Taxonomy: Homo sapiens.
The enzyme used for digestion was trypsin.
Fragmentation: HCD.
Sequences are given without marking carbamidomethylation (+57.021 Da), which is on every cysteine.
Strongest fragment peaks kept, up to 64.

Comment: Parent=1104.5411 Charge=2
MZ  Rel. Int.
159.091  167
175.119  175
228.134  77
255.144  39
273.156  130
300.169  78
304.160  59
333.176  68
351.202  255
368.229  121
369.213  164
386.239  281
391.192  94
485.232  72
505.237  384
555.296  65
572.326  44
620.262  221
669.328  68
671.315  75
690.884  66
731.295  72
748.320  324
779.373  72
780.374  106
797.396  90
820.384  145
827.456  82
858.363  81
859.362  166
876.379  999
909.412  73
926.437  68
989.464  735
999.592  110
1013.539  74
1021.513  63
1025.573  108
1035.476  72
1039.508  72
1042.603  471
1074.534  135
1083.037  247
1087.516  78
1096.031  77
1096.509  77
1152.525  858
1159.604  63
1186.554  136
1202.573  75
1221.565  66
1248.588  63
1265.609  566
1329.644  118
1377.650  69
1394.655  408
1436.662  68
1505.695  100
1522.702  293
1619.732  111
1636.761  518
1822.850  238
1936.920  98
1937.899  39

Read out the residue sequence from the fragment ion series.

The precursor ion at m/z 1104.5411 carries charge 2+, so its neutral mass is 2207.068 Da.

Take water plus a proton (19.018) as the start and read the y series from the C-terminus:
y1 175.119: +156.101 = R
y2 304.160: +129.041 = E
y3 391.192: +87.032 = S
y4 505.237: +114.045 = N
y5 620.262: +115.025 = D
y6 748.320: +128.058 = Q
y7 876.379: +128.059 = Q
y8 989.464: +113.085 = L/I
y9 1152.525: +163.061 = Y
y10 1265.609: +113.084 = L/I
y11 1394.655: +129.046 = E
y12 1522.702: +128.047 = Q
y13 1636.761: +114.059 = N
y14 1822.850: +186.089 = W
From the end of the y ladder to the whole peptide (MH+): 385.22 = an unread stretch

b fragments, read from the N-terminus, starting with one proton (1.007):
b? 273.156: +272.149 = an unread stretch
b? 386.239: +113.083 = L/I

Together the steps give [272.149]LWNQELYLQQDNSER, with each open stretch written as its mass. L = Leu or Ile.

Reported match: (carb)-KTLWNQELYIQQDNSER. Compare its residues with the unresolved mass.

272.149 Da is (carb)-KT, whose residues add up to 272.148.
Whole peptide: calculated 2207.061 Da, measured 2207.068.

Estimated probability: 0.99
Assignments: 159.091 immonium W, 175.119 y1, 255.144 b2-H2O, 273.156 b2, 300.169 internal-LW, 304.160 y2, 368.229 b3-H2O, 369.213 b3-NH3, 386.239 b3, 391.192 y3, 485.232 internal-NQEL, 505.237 y4, 555.296 b4-NH3, 620.262 y5, 669.328 b5-NH3, 731.295 y6-NH3, 748.320 y6, 797.396 b6-NH3, 858.363 y7-H2O, 859.362 y7-NH3, 876.379 y7, 926.437 b7-NH3, 989.464 y8, 1096.031 parent-NH3 2+, 1152.525 y9, 1202.573 b9-NH3, 1248.588 y10-NH3, 1265.609 y10, 1394.655 y11, 1505.695 y12-NH3, 1522.702 y12, 1619.732 y13-NH3, 1636.761 y13, 1822.850 y14